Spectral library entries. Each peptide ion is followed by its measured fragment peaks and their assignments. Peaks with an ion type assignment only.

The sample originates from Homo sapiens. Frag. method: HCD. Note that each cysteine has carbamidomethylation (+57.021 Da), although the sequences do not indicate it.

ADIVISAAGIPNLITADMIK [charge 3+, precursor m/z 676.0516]
129.103 5 y1-H2O
130.087 4 y1-NH3
147.114 9 y1
159.077 4 a2
184.109 4 int PN-CO
185.166 9 int IV-CO
187.072 5 b2
200.104 4 int AAG
201.125 5 int IS
212.104 54 int PN
213.161 9 int IV
260.199 6 y2
272.162 9 a3
287.137 14 int SAAG
300.157 63 b3
313.189 5 int AAGI
325.189 39 int IPN
328.188 6 int DIV
371.232 15 a4
381.215 4 b4-H2O
382.211 24 int GIPN
391.240 12 y3
399.226 46 b4
419.163 4 int TADM
438.274 14 int IPNL
484.317 7 a5
506.267 10 y4
512.312 15 b5
549.307 4 y10-H2O 2+
549.806 5 y10-NH3 2+
558.314 78 y10 2+
577.304 19 y5
599.344 5 b6
652.370 6 b7-H2O
670.383 6 b7
678.353 98 y6
723.404 4 b8-H2O
741.416 6 b8
780.431 17 b9-H2O
791.438 59 y7
798.441 21 b9
893.515 4 b10-H2O
904.522 22 y8
911.525 9 b10
1018.568 12 y9
1098.596 7 y10-NH3
1115.619 100 y10
1285.723 5 y12
Assignment confidence: 99%